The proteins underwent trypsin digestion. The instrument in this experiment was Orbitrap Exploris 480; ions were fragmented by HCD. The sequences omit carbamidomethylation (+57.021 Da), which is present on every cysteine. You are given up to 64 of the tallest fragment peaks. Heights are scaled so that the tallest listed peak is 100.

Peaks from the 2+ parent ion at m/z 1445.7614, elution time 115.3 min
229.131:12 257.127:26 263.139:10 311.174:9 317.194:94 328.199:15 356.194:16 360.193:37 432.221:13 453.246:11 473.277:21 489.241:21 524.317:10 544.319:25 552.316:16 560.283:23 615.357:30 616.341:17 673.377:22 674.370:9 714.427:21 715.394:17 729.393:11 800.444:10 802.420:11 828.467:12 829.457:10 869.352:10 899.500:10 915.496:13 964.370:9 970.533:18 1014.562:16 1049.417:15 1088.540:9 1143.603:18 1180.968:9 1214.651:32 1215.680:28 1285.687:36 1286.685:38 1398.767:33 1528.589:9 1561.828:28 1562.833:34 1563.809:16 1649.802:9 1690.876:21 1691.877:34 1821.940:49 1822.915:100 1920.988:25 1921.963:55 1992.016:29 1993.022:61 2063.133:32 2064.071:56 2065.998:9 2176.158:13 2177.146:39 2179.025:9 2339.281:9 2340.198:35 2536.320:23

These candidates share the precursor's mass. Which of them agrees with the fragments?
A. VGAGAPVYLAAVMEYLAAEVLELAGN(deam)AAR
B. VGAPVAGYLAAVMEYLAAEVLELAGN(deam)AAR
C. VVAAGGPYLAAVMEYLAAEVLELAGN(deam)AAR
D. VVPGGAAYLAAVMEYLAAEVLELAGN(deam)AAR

Option A: VGAGAPVYLAAVMEYLAAEVLELAGN(deam)AAR.

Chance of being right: 99%
Marked peaks: 317.194 = y3 | 1993.022 = y19 isotope | 1821.940 = y17 | 1286.685 = y13 isotope | 360.193 = internal PVY | 1285.687 = y13 | 1562.833 = y15 isotope | 1691.877 = y16 isotope | 1398.767 = y14 | 1214.651 = y12 | 615.357 = internal PVYLAA | 1992.016 = y19 | 1561.828 = y15 | 257.127 = internal GAGA | 544.319 = internal PVYLA | 1920.988 = y18 | 560.283 = y6 | 1690.876 = y16 | 473.277 = internal PVYL | 489.241 = y5 | 1143.603 = y11 | 970.533 = b11 | 552.316 = b7 | 1014.562 = y10 | 356.194 = b5 | 328.199 = a5 | 915.496 = y9 | 432.221 = y4 | 2176.158 = y21 | 229.131 = y2-17 | 828.467 = b9 | 802.420 = y8 | 453.246 = b6 | 899.500 = b10